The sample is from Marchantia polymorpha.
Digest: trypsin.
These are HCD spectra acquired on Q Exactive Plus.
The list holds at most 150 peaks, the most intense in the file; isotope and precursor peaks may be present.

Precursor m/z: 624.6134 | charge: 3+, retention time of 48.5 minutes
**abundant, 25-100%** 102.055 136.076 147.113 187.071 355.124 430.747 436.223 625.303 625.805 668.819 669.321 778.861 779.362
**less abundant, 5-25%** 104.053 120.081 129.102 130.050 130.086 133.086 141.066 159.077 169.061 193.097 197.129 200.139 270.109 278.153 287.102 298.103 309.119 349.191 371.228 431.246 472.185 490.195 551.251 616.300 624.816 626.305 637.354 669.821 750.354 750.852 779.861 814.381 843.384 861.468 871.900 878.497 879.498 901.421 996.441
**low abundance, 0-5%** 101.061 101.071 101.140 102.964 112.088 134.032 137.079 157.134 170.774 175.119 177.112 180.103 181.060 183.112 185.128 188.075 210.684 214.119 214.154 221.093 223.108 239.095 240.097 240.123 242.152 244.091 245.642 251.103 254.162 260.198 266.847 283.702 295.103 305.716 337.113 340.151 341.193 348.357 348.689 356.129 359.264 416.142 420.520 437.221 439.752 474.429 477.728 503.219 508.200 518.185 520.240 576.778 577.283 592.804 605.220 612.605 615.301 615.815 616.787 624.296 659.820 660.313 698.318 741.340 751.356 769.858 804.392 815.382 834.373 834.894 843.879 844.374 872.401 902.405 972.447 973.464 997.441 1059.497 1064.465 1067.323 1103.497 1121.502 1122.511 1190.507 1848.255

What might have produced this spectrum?
EGEGYSPRPGGSFN(+0.98)SAMK
Confidence: confident

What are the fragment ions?
a1 at 102.055, immonium M at 104.053, immonium R-NH3 at 112.088, immonium F at 120.081, y1-H2O at 129.102, y1-NH3 at 130.086, immonium Y at 136.076, immonium Y+i at 137.079, y1 at 147.113, a2 at 159.077, b2-H2O at 169.061, b2 at 187.071, b2+i at 188.075, int GY-CO at 193.097, int GY at 221.093, int YS-CO at 223.108, int GEG at 244.091, int YS at 251.103, int PR at 254.162, y2 at 278.153, b3-H2O at 298.103, int SPR at 341.193, y3 at 349.191, b4-H2O at 355.124, b4-H2O+i at 356.129, y4 at 436.223, b5-H2O at 518.185, y5 at 551.251, y11^2 at 576.778, y11^2+i at 577.283, b6-H2O at 605.220, y12-H2O^2 at 616.300, y12-NH3^2 at 616.787, y13-H2O^2 at 659.820, y13-NH3^2 at 660.313, y13^2 at 668.819, y13^2+i at 669.321, y13^2+2i at 669.821, y6 at 698.318, y14-H2O^2 at 741.340, y14^2 at 750.354, y14^2+i at 750.852, y14^2+2i at 751.356, y15-H2O^2 at 769.858, y15^2 at 778.861, y15^2+i at 779.362, y15^2+2i at 779.861, y16-H2O^2 at 834.373, y16^2 at 843.384, y16^2+i at 843.879, y16^2+2i at 844.374, y17^2 at 871.900, y17^2+i at 872.401, y10 at 996.441, y10+i at 997.441